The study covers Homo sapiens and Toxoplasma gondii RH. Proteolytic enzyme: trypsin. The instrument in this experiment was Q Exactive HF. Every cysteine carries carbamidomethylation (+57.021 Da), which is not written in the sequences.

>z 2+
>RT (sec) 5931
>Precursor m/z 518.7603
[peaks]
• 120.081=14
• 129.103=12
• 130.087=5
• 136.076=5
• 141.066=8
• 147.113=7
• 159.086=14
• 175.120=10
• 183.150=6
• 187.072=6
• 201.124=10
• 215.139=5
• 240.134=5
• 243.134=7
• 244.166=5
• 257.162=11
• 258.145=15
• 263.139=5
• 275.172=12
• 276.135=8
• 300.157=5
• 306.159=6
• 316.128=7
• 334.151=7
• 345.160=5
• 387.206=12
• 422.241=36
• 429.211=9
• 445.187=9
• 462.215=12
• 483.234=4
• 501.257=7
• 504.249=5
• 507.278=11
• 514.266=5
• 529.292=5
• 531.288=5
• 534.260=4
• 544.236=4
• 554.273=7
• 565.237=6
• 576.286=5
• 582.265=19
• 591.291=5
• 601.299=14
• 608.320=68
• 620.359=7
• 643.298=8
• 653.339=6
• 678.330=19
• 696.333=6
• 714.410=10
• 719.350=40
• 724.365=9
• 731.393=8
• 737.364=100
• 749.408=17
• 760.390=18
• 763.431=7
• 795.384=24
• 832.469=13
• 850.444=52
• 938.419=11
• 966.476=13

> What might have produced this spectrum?
ADIEWFQK
Posterior probability: 99%

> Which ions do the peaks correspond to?
120.081  imm F
129.103  y1-H2O
130.087  y1-NH3
147.113  y1
187.072  b2
215.139  int(IE-CO)
243.134  int(IE)
257.162  y2-H2O
258.145  y2-NH3
275.172  y2
276.135  int(FQ)
300.157  b3
316.128  int(EW)
422.241  y3
429.211  int(IEW)
462.215  int(WFQ)
576.286  int(IEWF)
591.291  y4-NH3
608.320  y4
719.350  y5-H2O
737.364  y5
850.444  y6

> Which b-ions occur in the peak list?
b2 and b3.